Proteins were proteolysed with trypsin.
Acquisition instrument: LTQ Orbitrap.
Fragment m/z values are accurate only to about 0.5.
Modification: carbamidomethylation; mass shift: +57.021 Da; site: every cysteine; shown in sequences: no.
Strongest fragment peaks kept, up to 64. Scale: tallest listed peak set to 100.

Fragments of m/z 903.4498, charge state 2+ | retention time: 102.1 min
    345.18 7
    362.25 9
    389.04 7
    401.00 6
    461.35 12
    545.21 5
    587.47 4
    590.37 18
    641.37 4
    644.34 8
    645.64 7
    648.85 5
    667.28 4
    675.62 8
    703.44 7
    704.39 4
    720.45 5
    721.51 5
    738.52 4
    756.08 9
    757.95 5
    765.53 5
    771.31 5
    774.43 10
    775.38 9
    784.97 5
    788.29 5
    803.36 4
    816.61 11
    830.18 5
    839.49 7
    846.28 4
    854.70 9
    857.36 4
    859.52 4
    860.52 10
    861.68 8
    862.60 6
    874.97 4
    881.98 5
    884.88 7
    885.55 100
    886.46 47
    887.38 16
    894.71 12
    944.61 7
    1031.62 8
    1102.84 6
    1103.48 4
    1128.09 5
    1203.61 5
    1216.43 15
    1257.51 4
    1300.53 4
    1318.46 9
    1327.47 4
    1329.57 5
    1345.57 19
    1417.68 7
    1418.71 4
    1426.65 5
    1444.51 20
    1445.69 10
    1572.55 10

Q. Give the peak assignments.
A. 362.25 y3, 461.35 y4, 590.37 y5, 703.44 y6, 816.61 y7, 944.61 y8, 1031.62 y9, 1102.84 y10, 1203.61 y11, 1318.46 y12, 1417.68 y13, 389.04 b3, 1103.48 b10, 1216.43 b11, 1345.57 b12, 1444.51 b13, 345.18 y3-17, 1426.65 b13-18, 894.71 p-18(2+), 1418.71 y13 M+1, 1445.69 b13 M+1

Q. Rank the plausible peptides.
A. DCIVDTASQLLEVQSK (99%)